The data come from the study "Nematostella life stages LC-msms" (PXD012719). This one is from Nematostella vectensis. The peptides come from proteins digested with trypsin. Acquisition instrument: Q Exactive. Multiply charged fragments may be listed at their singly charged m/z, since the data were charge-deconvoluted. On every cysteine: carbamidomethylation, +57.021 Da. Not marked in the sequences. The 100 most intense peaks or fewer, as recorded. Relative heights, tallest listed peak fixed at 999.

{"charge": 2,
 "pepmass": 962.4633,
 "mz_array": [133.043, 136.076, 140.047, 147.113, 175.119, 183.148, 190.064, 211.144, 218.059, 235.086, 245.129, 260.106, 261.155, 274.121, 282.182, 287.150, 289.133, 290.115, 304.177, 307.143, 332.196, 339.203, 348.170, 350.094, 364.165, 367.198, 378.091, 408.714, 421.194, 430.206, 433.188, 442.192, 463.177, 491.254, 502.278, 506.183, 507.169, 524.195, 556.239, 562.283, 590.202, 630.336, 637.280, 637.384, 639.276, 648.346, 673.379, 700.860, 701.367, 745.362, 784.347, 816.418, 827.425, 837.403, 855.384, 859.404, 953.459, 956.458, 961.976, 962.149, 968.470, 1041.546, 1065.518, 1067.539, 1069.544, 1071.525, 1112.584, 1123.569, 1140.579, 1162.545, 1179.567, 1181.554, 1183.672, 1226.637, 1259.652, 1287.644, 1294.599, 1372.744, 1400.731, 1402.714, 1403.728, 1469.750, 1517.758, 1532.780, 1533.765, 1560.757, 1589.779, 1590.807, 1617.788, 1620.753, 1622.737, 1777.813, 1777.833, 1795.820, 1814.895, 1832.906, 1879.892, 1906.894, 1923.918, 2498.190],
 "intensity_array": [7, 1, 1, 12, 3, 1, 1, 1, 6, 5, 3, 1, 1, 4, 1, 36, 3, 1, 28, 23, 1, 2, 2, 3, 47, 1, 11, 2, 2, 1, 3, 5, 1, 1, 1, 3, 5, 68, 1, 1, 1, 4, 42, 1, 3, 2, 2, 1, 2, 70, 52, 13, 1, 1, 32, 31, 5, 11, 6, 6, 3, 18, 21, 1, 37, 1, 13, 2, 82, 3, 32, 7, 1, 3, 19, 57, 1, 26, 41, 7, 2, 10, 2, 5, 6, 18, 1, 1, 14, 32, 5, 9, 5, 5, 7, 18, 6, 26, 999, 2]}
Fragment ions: 147.113 is y1 +K; 307.143 is y2 +C; 364.165 is y3 +G; 524.195 is y4 +C; 637.280 is y5 +L; 784.347 is y6 +F; 855.384 is y7 +A; 968.470 is y8 +L; 1065.518 is y9 +P; 1179.567 is y10 +N; 1294.599 is y11 +D; 1620.753 is y14 +PTQ; 304.177 is b2 +FR; 502.278 is b4 +PT; 630.336 is b5 +Q; 745.362 is b6 +D; 859.404 is b7 +N; 956.458 is b8 +P; 1069.544 is b9 +L; 1140.579 is b10 +A; 1287.644 is b11 +F; 1400.731 is b12 +L; 1560.757 is b13 +C; 1617.788 is b14 +G; 1777.813 is b15 +C; 289.133 is y2-H2O; 290.115 is y2-NH3; 506.183 is y4-H2O; 507.169 is y4-NH3; 1162.545 is y10-NH3; 287.150 is b2-NH3; 562.283 is b10-NH3²⁺; 1041.546 is a9; 1112.584 is a10; 1259.652 is a11; 1372.744 is a12; 1589.779 is a14; 953.459 is precursor-H2O²⁺; 1923.918 is precursor; 183.148 is internal-PL-CO; 190.064 is internal-CG-CO; 211.144 is internal-PL; 218.059 is internal-CG; 274.121 is internal-LC; 282.182 is internal-PLA; 332.196 is internal-LAF; 378.091 is internal-CGC; 442.192 is internal-PTQD; 556.239 is internal-PTQDN; 133.043 is C(cam) immonium
Candidates, best first:
- FRPTQDNPLAFLCGCK, 0.99
Modifications: only the fixed ones; Molecular formula: C84H130N24O24S2; Monoisotopic mass: 1922.9131 Da; Cleavages seen: 13 of 15; Protein: Iron-binding zinc finger CDGSH type domain-containing protein (NEMVEDRAFT_v1g81828, A7RHW5); Precursor neutral mass: 1922.912 Da; Order not shown by the fragments: F1-R2, P3-T4